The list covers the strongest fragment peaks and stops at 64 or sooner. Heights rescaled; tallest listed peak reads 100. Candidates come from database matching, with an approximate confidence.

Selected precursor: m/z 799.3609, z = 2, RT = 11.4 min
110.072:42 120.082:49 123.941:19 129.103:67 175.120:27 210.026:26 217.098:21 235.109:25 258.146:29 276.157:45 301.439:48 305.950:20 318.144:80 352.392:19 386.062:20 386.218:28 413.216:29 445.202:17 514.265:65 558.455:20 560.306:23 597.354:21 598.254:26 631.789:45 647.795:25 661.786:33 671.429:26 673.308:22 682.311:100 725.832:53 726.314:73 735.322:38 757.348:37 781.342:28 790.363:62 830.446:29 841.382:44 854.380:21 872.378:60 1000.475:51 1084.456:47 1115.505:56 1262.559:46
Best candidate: FSTFDKDQDTHEK
Reliability: 0.99
Modified residues: none | Calculated monoisotopic mass: 1596.7056 Da | Bond coverage: 11 of 12 | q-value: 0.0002 | Protein match: Microfibril-associated glycoprotein 4-like isoform X1 (mfap4.5, A0AC58I5B7) | Position in protein: 173-185 | Observed mass: 1596.707 Da
Fragment assignments:
  110.072 Imm-H
  120.082 Imm-F
  129.103 y1-H2O
  217.098 b2-H2O
  235.109 b2
  258.146 y2-H2O
  276.157 y2
  318.144 b3-H2O
  413.216 y3
  514.265 y4
  598.254 b5
  631.789 y10++
  661.786 b11++
  673.308 y11-H2O++
  682.311 y11++
  725.832 y12++
  726.314 b12++
  757.348 y6
  790.363 parent-H2O++
  841.382 b7
  854.380 y7-H2O
  872.378 y7
  1000.475 y8
  1084.456 b9
  1115.505 y9
  1262.559 y10

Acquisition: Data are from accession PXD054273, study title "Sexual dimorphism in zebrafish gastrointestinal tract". Source organism: Danio rerio. Experimental condition: material: gastrointestinal tract. The protease used was trypsin. Instrument: Q Exactive HF, HCD.